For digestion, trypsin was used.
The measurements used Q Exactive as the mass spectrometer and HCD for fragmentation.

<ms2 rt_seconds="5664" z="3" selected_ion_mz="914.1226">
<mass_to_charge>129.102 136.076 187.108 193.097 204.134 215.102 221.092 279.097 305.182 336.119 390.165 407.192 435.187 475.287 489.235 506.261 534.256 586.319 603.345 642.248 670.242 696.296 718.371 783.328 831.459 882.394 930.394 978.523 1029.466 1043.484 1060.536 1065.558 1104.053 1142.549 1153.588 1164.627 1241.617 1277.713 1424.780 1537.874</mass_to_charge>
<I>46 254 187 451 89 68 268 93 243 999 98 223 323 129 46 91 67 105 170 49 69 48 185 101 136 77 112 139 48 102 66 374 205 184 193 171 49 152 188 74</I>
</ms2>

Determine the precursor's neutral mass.
2739.346 Da, calculated as (m/z − 1.00728) × 3.

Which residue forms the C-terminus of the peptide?
Lysine, symbol K.

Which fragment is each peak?
| m/z | ion |
|---|---|
| 129.102 | y1-H2O |
| 136.076 | immonium Y |
| 187.108 | y2-NH3 |
| 193.097 | a2 |
| 204.134 | y2 |
| 215.102 | int. DV |
| 221.092 | b2 |
| 279.097 | int. YD |
| 305.182 | y3 |
| 336.119 | b3 |
| 407.192 | a4 |
| 435.187 | b4 |
| 475.287 | y5 |
| 506.261 | a5 |
| 534.256 | b5 |
| 586.319 | y6-NH3 |
| 603.345 | y6 |
| 718.371 | y7 |
| 831.459 | y8 |
| 978.523 | y9 |
| 1060.536 | y20++ |
| 1065.558 | y10 |
| 1104.053 | y21++ |
| 1153.588 | y22++ |
| 1164.627 | y11 |
| 1277.713 | y12 |
| 1424.780 | y13 |
| 1537.874 | y14 |

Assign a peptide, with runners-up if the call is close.
GYDVVSGGTDDHLFLVSFIDQGLTGK
Certainty: confident, 99%

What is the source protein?
Serine hydroxymethyltransferase (glyA, A0A2K8UBH2), residues 306 to 331.

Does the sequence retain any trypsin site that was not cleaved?
None were missed.

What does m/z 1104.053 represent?
m/z 1104.053: y21++, the last 21 residues (SGGTDDHLFLVSFIDQGLTGK), charge 2+.